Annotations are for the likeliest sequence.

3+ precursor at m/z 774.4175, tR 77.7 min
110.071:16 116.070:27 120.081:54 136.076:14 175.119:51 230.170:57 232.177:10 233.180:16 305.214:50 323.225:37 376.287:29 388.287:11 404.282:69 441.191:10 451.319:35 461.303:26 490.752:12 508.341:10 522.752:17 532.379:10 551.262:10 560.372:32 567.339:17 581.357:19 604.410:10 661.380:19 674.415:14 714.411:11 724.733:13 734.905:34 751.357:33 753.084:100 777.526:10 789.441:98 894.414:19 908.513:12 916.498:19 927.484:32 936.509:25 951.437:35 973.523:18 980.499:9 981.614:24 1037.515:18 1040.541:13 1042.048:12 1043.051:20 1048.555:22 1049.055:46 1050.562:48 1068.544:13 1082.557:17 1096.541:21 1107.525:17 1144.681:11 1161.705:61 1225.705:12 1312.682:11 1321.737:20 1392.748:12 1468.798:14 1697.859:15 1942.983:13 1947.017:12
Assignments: y4+ (777.526) | y6+ +GF (981.614) | y8+ +PM(ox) (1225.705) | b1+ +(tmtpro)-V (404.282) | b2+ +G (461.303) | b3+ +V (560.372) | b4+ +N (674.415) | b5+ +D (789.441) | b6+ +F (936.509) | b7+ +C(cam) (1096.541) | y2-NH3+ (604.410) | y8-CH4SO+ (1161.705) | y9-CH4SO+ (1321.737) | y10-CH4SO+ (1468.798) | a1+ (376.287) | a3+ (532.379) | a6+ (908.513) | a7+ (1068.544) | p-CH4SO+++ (753.084) | imm. F (120.081) | cleaved tag (305.214)
Suggested sequence: (tmtpro)-VGVNDFC(cam)PM(ox)GFGVK(tmtpro)R(me)
Reliability: 0.50
Next best: (tmtpro)-VGVNDFC(cam)P(ox)MGFGVK(tmtpro)R(me) (confidence 0.15)

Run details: The sample material stems from Homo sapiens. Protease: trypsin. Instrument and fragmentation method: Orbitrap Exploris 480, HCD.